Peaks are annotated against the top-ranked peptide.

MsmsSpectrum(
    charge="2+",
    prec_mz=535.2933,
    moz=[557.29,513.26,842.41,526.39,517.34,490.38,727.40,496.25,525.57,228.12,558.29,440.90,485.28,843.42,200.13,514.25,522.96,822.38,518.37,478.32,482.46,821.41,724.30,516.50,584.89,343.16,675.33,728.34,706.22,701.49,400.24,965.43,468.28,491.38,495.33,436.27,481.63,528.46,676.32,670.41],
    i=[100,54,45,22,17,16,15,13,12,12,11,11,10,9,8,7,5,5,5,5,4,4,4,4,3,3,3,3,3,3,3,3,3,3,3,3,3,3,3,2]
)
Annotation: {"y4": 557.29, "y5": 670.41, "y6": 727.40, "y7": 842.41, "y8^2": 478.32, "b2": 228.12, "b3": 343.16, "b4": 400.24, "b5": 513.26, "b5-18": 495.33, "b5-17": 496.25, "a2": 200.13, "a5": 485.28, "p-18^2": 526.39, "b5 M+1": 514.25, "y4 M+1": 558.29, "y6 M+1": 728.34, "y7 M+1": 843.42}
What it could be:
#1 NLDGIPWVR (confidence 99%)
Calculated mass: 1068.5716 Da; Matched intensity: 73%; Residues the ladder does not order: P6-R9

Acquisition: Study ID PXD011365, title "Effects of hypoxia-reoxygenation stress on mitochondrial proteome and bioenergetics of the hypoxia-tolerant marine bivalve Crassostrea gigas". The sample was prepared from Magallana gigas. The study asks how hypoxia-reoxygenation stress changes mitochondrial function and the mitochondrial proteome and phosphoproteome of the hypoxia-tolerant Pacific oyster. Gill mitochondria from oysters exposed to normoxia (control), 24 h hypoxia, or hypoxia followed by 1 h reoxygenation were analysed. Total mitochondrial proteome (n=3 per condition) and phosphoprotein-enriched fractions (n=5 per condition) were measured. Experimental condition: material: gill mitochondria; extract: phosphoprotein-enriched mitochondrial proteins. The enzyme used for digestion was trypsin. The fragment scans are low resolution (about ±0.5 m/z).